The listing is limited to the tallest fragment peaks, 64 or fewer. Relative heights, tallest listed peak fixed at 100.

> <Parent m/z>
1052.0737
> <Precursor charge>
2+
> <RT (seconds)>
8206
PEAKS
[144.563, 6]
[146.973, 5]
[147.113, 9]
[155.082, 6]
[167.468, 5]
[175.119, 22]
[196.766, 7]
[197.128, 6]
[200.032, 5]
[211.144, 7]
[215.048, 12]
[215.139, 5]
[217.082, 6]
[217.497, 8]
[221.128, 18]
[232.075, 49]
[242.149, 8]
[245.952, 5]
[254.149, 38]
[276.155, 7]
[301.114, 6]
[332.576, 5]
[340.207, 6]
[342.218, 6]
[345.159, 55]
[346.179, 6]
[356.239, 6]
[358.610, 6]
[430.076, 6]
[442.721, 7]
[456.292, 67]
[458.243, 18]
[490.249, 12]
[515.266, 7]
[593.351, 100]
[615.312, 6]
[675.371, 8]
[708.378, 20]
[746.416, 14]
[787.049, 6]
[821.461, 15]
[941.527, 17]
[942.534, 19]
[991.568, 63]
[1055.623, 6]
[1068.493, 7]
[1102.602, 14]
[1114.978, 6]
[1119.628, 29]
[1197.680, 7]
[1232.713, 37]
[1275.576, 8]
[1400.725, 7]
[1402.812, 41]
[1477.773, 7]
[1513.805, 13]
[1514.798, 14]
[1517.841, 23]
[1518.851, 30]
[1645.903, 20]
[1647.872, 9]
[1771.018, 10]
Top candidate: AC[Carbamidomethyl]LLQDGLLQGLLDHPALR [high]
Mods: carbamidomethylation on C2 | Cleavages seen: 13 of 18 | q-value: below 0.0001 | Neutral mass: 2102.133 Da | Stretches of unproven order: A1-C2, G7-L8, G11-L12, P16-L18
Assigned peaks: y1 175.119, y4 456.292, y5 593.351, y6 708.378, y7 821.461, y9 991.568, y10 1119.628, y11 1232.713, y13 1402.812, y14 1517.841, y15 1645.903, b2 232.075, b3 345.159, b4 458.243, y10-NH3 1102.602, internal LQ 242.149, internal QDG 301.114, internal C[Carbamidomethyl]LLQ 515.266, y14 isotope 1518.851

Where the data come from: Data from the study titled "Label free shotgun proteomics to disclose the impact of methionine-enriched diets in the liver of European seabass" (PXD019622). Sample: Dicentrarchus labrax. The sample: material: liver; time: 85 days of feeding. The sample was digested using trypsin. The instrument was Q Exactive.